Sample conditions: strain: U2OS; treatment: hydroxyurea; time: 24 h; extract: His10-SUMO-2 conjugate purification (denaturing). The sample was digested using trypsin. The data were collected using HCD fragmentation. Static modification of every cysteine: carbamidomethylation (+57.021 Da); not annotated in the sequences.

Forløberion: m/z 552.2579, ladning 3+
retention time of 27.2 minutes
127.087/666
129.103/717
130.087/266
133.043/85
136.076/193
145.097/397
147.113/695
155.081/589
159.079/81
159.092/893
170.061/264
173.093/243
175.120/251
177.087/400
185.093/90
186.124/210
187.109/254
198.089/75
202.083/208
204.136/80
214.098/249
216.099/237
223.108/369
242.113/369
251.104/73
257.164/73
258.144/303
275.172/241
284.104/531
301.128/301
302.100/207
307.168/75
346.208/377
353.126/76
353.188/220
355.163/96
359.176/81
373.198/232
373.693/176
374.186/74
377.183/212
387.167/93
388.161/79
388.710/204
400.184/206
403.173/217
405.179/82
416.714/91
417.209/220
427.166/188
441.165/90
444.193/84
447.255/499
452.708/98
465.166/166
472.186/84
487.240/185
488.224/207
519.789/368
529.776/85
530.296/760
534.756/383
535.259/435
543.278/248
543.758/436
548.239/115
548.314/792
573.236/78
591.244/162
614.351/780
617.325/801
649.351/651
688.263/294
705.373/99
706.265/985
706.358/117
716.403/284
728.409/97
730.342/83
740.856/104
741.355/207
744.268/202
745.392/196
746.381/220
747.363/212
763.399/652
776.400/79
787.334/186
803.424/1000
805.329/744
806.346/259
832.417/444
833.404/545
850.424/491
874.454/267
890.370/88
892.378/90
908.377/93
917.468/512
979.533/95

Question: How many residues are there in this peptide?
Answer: A total of 16 residues.

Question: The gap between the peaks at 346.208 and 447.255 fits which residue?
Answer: Gap 101.047: threonine (T), residue mass 101.048.

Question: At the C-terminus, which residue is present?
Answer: Lysine, written K.

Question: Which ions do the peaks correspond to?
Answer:
147.113	y1 +K
275.172	y2 +Q
346.208	y3 +A
447.255	y4 +T
548.314	y5 +T
649.351	y6 +T
763.399	y7 +N
850.424	y8 +S
155.081	b2 +GP
242.113	b3 +S
405.179	b4 +Y
591.244	b6 +GE
706.265	b7 +D
805.329	b8 +V
892.378	b9 +S
129.103	y1-H2O
130.087	y1-NH3
258.144	y2-NH3
530.296	y5-H2O
745.392	y7-H2O
746.381	y7-NH3
373.198	y7-H2O 2+
373.693	y7-NH3 2+
832.417	y8-H2O
833.404	y8-NH3
416.714	y8-H2O 2+
417.209	y8-NH3 2+
387.167	b4-H2O
444.193	b5-H2O
573.236	b6-H2O
688.263	b7-H2O
787.334	b8-H2O
127.087	a2
377.183	a4
145.097	internal-TA-CO
173.093	internal-TA
185.093	internal-PS
187.109	internal-VS
198.089	internal-NT-H2O
202.083	internal-SN
216.099	internal-NT
223.108	internal-SY-CO
251.104	internal-SY
302.100	internal-GED
136.076	immonium Y

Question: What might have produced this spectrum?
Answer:
#1 GPSYGEDVSNTTTAQK [secure, 99%]

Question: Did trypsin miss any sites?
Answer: It has none.

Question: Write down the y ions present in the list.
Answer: y1, y2, y3, y4, y5, y6, y7 and y8.